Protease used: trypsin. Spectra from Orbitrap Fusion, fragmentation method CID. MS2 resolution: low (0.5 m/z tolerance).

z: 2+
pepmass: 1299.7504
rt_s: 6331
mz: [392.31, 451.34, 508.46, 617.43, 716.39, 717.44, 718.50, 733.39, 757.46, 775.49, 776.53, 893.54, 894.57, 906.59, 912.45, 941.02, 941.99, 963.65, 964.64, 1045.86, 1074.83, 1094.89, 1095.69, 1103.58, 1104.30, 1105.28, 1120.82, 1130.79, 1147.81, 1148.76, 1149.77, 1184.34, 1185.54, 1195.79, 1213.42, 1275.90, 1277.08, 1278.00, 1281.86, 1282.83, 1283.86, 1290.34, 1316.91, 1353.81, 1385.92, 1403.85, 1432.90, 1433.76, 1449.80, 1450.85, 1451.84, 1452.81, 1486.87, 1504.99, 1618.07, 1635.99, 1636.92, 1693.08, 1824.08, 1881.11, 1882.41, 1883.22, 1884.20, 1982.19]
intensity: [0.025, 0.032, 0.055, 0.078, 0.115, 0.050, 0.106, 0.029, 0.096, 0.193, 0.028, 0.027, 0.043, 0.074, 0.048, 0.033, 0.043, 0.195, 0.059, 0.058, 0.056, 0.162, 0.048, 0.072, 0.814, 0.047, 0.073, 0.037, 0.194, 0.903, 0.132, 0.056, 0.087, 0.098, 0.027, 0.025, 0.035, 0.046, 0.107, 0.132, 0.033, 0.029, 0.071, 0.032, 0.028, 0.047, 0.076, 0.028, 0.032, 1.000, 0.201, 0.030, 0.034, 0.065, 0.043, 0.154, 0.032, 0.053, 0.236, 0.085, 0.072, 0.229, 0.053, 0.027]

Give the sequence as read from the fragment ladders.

Precursor: m/z 1299.7504; charge: 2+; neutral mass: 2597.486 Da.

y ions in order from the C-terminus, measured from water plus a proton (19.018):
y1 451.34: +432.32 = K(+304.21)
y2 508.46: +57.12 = G
y4 718.50: +210.04 = tentatively L/I + P, order unknown
y5 775.49: +56.99 = G
y6 906.59: +131.10 = M
y7 963.65: +57.06 = G
y9 1195.79: +232.14 = tentatively M + T, order unknown
y10 1282.83: +87.04 = S
y11 1353.81: +70.98 = A
y12 1450.85: +97.04 = P
y13 1883.22: +432.37 = K(+304.21)
y14 1982.19: +98.97 = V
End of the y ladder to MH+: 616.30 = a gap consistent with R + R, after taking off the terminal +304.21

Reading the b ions from the N-terminus, with a proton (1.007) as the start:
b1 392.31: +391.30 = S with the terminal +304.21
b3 617.43: +225.12 = tentatively P + Q, order unknown
b4 716.39: +98.96 = V
b5 1148.76: +432.37 = K(+304.21)
b7 1316.91: +168.15 = tentatively A + P, order unknown
b8 1403.85: +86.94 = S
b9 1504.99: +101.14 = T
b10 1635.99: +131.00 = M
b11 1693.08: +57.09 = G
b12 1824.08: +131.00 = M
b13 1881.11: +57.03 = G

Together the steps give [TMTpro]-S[gap 225.12]VK[TMTpro]PASTMGMG[gap 210.04]GK[TMTpro], with each open stretch written as its mass.

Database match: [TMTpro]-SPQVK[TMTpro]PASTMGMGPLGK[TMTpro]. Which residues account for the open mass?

225.12 = PQ (calculated 225.111)
210.04 = PL (calculated 210.137)
Calculated mass 2597.485 Da; observed 2597.486 Da.

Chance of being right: 0.99
Peaks accounted for:
m/z 451.34: y1 +K[TMTpro]
m/z 508.46: y2 +G
m/z 718.50: y4 +PL
m/z 775.49: y5 +G
m/z 906.59: y6 +M
m/z 963.65: y7 +G
m/z 1195.79: y9 +TM
m/z 1282.83: y10 +S
m/z 1353.81: y11 +A
m/z 1450.85: y12 +P
m/z 1883.22: y13 +K[TMTpro]
m/z 1982.19: y14 +V
m/z 1104.30: y16++ +PQ
m/z 392.31: b1 +[TMTpro]-S
m/z 617.43: b3 +PQ
m/z 716.39: b4 +V
m/z 1148.76: b5 +K[TMTpro]
m/z 1316.91: b7 +PA
m/z 1403.85: b8 +S
m/z 1504.99: b9 +T
m/z 1635.99: b10 +M
m/z 1693.08: b11 +G
m/z 1824.08: b12 +M
m/z 1881.11: b13 +G
m/z 757.46: y5-H2O
m/z 1432.90: y12-H2O
m/z 1130.79: b5-H2O
m/z 1385.92: b8-H2O
m/z 1486.87: b9-H2O
m/z 1618.07: b10-H2O
m/z 1120.82: a5
m/z 717.44: b4 13C
m/z 776.53: y5 13C
m/z 964.64: y7 13C
m/z 1149.77: b5 13C
m/z 1283.86: y10 13C
m/z 1451.84: y12 13C
m/z 1636.92: b10 13C
m/z 1884.20: y13 13C